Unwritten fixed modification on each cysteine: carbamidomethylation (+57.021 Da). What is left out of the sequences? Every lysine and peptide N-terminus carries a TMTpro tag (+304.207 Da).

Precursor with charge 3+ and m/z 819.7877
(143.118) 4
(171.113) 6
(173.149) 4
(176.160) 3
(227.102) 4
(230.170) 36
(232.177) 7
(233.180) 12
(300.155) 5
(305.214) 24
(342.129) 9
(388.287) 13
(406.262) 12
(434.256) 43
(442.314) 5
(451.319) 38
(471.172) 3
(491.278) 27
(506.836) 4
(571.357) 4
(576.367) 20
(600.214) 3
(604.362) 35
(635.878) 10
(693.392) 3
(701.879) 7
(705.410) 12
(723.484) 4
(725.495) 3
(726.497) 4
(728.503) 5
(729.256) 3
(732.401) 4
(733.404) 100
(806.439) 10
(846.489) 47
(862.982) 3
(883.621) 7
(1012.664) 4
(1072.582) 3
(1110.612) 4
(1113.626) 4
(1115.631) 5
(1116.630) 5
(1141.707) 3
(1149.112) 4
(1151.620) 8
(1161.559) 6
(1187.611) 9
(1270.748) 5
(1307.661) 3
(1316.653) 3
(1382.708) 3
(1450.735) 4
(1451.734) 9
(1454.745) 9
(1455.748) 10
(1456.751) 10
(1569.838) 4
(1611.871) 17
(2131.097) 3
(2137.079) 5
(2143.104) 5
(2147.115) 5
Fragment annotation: internal GL-28 = 143.118, internal GL = 171.113, internal PE = 227.102, internal GLE = 300.155, cleaved tag = 305.214, internal PED = 342.129, a1 = 406.262, b1 = 434.256, y2(2+) = 442.314, y1 = 451.319, internal PEDE = 471.172, b2 = 491.278, y3(2+) = 506.836, y4(2+) = 571.357, a3 = 576.367, internal PEDEE = 600.214, b3 = 604.362, y5(2+) = 635.878, y6(2+) = 693.392, a4 = 705.410, internal PEDEEE = 729.256, b4 = 733.404, y8(2+) = 806.439, b5 = 846.489, y9(2+) = 862.982, y2 = 883.621, y3 = 1012.664, b7 = 1072.582, y4 = 1141.707, b8 = 1187.611, y5 = 1270.748, b9 = 1316.653, y8 = 1611.871
Top hit: EGLELPEDEEEKK
Chance of being right: 99%
Mods: only the fixed ones
Elemental formula: C89[13C]21H180N18[15N]6O37
Calculated monoisotopic mass: 2456.3468 Da
Error: -2.2 ppm
Bond coverage: 11 of 12
Measured neutral mass: 2456.341 Da
Residues whose order the peaks leave open: P6-E7

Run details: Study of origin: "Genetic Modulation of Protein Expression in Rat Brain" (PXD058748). The sample was sourced from Rattus norvegicus. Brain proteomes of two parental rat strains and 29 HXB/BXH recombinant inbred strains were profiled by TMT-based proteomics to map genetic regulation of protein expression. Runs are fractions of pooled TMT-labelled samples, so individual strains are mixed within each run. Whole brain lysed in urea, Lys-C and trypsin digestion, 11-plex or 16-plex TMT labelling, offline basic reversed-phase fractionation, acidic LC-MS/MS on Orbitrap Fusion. Conditions of this sample: material: whole brain. The digest was prepared with trypsin. The instrument was Orbitrap Fusion, and the fragmentation method was HCD.